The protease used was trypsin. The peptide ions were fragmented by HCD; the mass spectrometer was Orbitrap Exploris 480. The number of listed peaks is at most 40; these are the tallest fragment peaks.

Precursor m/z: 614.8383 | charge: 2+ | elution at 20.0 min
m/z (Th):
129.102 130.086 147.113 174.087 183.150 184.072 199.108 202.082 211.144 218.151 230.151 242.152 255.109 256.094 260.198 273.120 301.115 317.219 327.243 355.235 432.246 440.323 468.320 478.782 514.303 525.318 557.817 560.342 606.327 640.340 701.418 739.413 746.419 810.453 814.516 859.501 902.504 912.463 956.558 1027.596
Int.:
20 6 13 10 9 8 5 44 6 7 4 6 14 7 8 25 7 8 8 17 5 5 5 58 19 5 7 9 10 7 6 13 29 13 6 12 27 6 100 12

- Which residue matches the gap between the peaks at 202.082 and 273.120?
  They sit 71.038 apart, and that matches alanine (A) (residue mass 71.037).

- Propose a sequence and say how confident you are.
  NSAPIWKDVAK
Confidence: 99%

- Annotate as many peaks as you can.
  956.558  y8
478.782  y8^2
202.082  b2
746.419  y6
273.120  b3
129.102  y1-H2O
514.303  y9^2
255.109  b3-H2O
739.413  internal-PIWKDV
147.113  y1
859.501  y7
1027.596  y9
606.327  p-NH3^2
174.087  a2
183.150  internal-PI-CO
560.342  y5
184.072  b2-H2O
317.219  y3
218.151  y2
557.817  y10^2
256.094  b3-NH3
211.144  internal-PI
912.463  b8
130.086  y1-NH3
432.246  y4
525.318  internal-PIWK